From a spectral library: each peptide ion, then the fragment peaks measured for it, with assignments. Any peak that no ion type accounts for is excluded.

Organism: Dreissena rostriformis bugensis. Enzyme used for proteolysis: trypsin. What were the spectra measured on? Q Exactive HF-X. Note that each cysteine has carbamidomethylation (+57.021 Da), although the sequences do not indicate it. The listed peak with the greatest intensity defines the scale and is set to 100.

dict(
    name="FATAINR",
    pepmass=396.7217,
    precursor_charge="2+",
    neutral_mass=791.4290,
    ions={645.368: (23, "y6"), 627.357: (10, "y6-H2O"), 574.330: (53, "y5"), 556.319: (3, "y5-H2O"), 473.284: (22, "y4"), 402.246: (17, "y3"), 314.182: (5, "y6-H2O^2"), 302.151: (2, "b3-H2O"), 289.162: (8, "y2"), 272.135: (10, "y2-NH3"), 219.113: (13, "b2"), 191.118: (35, "a2"), 175.119: (26, "y1"), 173.093: (6, "int(AT)"), 158.092: (3, "y1-NH3"), 155.082: (4, "int(AT-H2O)"), 145.097: (7, "int(AT-CO)"), 120.081: (100, "imm F"), 112.087: (3, "imm R-NH3")}
)
Certainty: very strong, 99%

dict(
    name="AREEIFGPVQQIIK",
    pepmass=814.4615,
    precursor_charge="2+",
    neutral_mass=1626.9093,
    ions={1481.803: (15, "b13"), 1453.813: (16, "a13"), 1368.722: (35, "b12"), 1340.740: (24, "a12"), 1255.651: (51, "b11"), 1127.589: (54, "b10"), 1012.574: (19, "y9-NH3"), 999.531: (58, "b9"), 971.528: (17, "a9"), 803.403: (54, "b7"), 746.380: (35, "b6"), 628.325: (45, "b11^2"), 599.316: (23, "b5"), 564.296: (16, "b10^2"), 500.264: (20, "b9^2"), 450.733: (16, "b8^2"), 325.187: (24, "int(PVQ)"), 260.197: (47, "y2"), 147.113: (68, "y1"), 130.086: (34, "y1-NH3"), 129.102: (100, "y1-H2O"), 120.081: (34, "imm F"), 101.071: (48, "imm Q")}
)
Certainty: very strong, 99%